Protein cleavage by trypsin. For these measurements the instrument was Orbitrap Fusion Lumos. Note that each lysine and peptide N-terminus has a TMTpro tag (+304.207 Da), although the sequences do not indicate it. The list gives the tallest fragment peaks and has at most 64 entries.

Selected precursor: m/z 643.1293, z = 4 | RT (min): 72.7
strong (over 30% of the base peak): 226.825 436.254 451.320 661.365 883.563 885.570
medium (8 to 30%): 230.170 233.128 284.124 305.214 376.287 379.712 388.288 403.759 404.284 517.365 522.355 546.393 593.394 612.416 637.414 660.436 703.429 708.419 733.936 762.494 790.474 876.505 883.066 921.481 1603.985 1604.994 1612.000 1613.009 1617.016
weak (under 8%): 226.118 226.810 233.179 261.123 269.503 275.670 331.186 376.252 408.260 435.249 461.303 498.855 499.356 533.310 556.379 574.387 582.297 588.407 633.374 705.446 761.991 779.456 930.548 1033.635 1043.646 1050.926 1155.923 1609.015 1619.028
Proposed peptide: MPQPYIKLNPADAAK
Confidence: very high
Modifications: only the fixed ones
Calculated mass: 2568.4920 Da
Precursor error: -1.5 ppm
Bonds covered: 12 of 14
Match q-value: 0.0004
Neutral mass: 2568.488 Da
Residues whose order the peaks leave open: P4-Y5, I6-K7
Matched peaks:
  284.124 internal-PAD
  305.214 tag ion
  408.260 a1
  436.254 b1
  451.320 y1
  522.355 y2
  533.310 b2
  593.394 y3
  633.374 a3
  660.436 internal-KLN
  661.365 b3
  708.419 y4
  733.936 b7 2+
  779.456 y5
  790.474 b8 2+
  876.505 y6
  921.481 b5
  1033.635 internal-PYIKLN